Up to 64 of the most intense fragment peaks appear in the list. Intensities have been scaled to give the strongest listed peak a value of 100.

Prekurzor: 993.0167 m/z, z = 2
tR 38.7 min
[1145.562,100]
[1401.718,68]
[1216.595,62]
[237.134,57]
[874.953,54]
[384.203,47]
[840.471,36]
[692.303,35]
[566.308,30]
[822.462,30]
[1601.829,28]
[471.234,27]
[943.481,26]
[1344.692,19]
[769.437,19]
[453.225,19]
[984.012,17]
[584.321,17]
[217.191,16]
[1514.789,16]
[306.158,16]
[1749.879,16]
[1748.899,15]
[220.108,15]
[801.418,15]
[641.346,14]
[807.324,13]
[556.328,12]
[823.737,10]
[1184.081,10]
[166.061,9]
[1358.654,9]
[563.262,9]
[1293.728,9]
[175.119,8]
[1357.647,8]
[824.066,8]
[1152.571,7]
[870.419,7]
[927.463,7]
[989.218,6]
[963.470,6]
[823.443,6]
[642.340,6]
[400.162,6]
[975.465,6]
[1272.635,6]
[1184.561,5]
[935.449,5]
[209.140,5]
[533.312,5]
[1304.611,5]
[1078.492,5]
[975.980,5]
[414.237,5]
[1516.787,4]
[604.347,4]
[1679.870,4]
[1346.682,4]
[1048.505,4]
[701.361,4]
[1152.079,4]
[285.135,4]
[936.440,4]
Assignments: 1145.562 y9 | 1401.718 y12 | 1216.595 y10 | 237.134 b2 | 874.953 y15(2+) | 384.203 b3 | 840.471 b8 | 692.303 y5 | 566.308 b5-18 | 822.462 b8-18 | 1601.829 y14 | 471.234 b4 | 943.481 y16(2+) | 1344.692 y11 | 769.437 b7 | 453.225 b4-18 | 984.012 precursor-18(2+) | 584.321 b5 | 1514.789 y13 | 306.158 y2 | 1748.899 y15 | 801.418 y14(2+) | 641.346 b6 | 807.324 y6 | 563.262 y4 | 1293.728 b12 | 175.119 y1 | 823.443 b8-17 | 209.140 a2 | 1679.870 b15 | 1048.505 y8 | 701.361 y12(2+) | 285.135 HF internal
Proposed peptide: VHFSIGKAPLKDEQEMR
Est. probability: 99%
Other possibilities: none found
Precursor mass error: -0.6 ppm
Bond coverage: 14 of 16
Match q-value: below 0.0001
From protein: E3 ubiquitin-protein ligase MYCBP2 (Mycbp2, Q7TPH6)
Protein's organism: Mus musculus
Residues the ladder does not order: L10-K11, Q14-E15

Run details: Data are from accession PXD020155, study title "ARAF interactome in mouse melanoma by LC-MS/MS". Source species: Mus musculus. The sample was digested using trypsin. For these measurements the instrument was Q Exactive HF-X and fragmentation was done by HCD.